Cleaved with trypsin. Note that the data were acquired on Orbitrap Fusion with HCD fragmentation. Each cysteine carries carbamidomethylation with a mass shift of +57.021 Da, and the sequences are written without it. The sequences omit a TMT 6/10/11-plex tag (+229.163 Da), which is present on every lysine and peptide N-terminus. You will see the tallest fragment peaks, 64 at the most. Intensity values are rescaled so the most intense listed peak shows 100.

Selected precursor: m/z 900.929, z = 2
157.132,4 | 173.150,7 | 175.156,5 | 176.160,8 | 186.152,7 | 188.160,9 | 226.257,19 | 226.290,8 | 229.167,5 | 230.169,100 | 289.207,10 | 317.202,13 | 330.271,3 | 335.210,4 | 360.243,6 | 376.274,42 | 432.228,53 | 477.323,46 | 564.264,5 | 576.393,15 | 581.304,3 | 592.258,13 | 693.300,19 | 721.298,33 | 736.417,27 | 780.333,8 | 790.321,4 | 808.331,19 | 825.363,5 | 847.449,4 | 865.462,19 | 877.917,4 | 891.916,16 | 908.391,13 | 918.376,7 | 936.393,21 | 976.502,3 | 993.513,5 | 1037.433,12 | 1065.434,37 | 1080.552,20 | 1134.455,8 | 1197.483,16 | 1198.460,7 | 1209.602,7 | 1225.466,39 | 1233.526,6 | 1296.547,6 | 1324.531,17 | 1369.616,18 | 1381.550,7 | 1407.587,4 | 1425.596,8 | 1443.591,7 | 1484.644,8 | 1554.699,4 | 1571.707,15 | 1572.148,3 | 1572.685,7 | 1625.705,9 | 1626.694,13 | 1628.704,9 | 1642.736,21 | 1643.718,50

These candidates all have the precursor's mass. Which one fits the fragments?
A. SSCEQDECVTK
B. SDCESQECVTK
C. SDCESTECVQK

B: SDCESQECVTK.

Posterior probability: 99%
Ions assigned: 230.169 = intact tag | 289.207 = a1 | 317.202 = b1 | 376.274 = y1 | 432.228 = b2 | 477.323 = y2 | 564.264 = a3 | 576.393 = y3 | 592.258 = b3 | 721.298 = b4 | 736.417 = y4 | 780.333 = a5 | 790.321 = b5-H2O | 808.331 = b5 | 847.449 = y5-H2O | 865.462 = y5 | 891.916 = precursor-H2O++ | 908.391 = a6 | 918.376 = b6-H2O | 936.393 = b6 | 976.502 = y6-NH3 | 993.513 = y6 | 1037.433 = a7 | 1065.434 = b7 | 1080.552 = y7 | 1209.602 = y8 | 1225.466 = b8 | 1324.531 = b9 | 1369.616 = y9 | 1407.587 = b10-H2O | 1425.596 = b10 | 1484.644 = y10